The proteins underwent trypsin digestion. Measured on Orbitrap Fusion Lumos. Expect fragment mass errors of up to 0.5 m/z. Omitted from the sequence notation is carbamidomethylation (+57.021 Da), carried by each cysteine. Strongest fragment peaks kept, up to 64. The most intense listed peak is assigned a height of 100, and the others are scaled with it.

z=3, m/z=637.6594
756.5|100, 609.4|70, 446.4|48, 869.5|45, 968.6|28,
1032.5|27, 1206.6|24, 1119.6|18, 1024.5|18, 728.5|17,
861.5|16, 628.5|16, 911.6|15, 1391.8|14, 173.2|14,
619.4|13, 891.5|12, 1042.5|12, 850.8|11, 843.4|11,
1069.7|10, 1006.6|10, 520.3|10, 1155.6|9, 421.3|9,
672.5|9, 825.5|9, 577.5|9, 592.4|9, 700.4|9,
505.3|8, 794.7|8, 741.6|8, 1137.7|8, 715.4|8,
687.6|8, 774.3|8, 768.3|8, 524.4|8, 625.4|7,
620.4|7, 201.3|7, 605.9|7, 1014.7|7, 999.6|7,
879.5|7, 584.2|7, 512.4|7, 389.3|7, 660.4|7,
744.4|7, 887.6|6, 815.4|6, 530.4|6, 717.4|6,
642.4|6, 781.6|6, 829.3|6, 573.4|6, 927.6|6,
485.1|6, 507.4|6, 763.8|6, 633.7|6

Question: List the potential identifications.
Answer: SIGYVGQSSYLFYGTIR
P(correct): 0.99

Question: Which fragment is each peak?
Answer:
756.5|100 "y6", 609.4|70 "y5", 446.4|48 "y4", 869.5|45 "y7", 968.6|28 "?",
1032.5|27 "y8", 1206.6|24 "y10", 1119.6|18 "y9", 1024.5|18 "b10-H2O", 728.5|17 "?",
861.5|16 "b9-H2O", 628.5|16 "?", 911.6|15 "?", 1391.8|14 "y12", 173.2|14 "a2",
619.4|13 "?", 891.5|12 "?", 1042.5|12 "b10", 850.8|11 "?", 843.4|11 "?",
1069.7|10 "?", 1006.6|10 "?", 520.3|10 "b5", 1155.6|9 "b11", 421.3|9 "b4",
672.5|9 "?", 825.5|9 "?", 577.5|9 "?", 592.4|9 "y5-NH3", 700.4|9 "?",
505.3|8 "?", 794.7|8 "?", 741.6|8 "?", 1137.7|8 "b11-H2O", 715.4|8 "?",
687.6|8 "?", 774.3|8 "?", 768.3|8 "?", 524.4|8 "?", 625.4|7 "?",
620.4|7 "?", 201.3|7 "b2", 605.9|7 "?", 1014.7|7 "?", 999.6|7 "?",
879.5|7 "b9", 584.2|7 "?", 512.4|7 "?", 389.3|7 "y3", 660.4|7 "?",
744.4|7 "?", 887.6|6 "?", 815.4|6 "?", 530.4|6 "?", 717.4|6 "?",
642.4|6 "?", 781.6|6 "?", 829.3|6 "?", 573.4|6 "?", 927.6|6 "?",
485.1|6 "?", 507.4|6 "?", 763.8|6 "?", 633.7|6 "?"

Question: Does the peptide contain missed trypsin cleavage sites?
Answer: Count: 0.

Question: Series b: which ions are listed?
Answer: b2, b4, b5, b9, b10 and b11.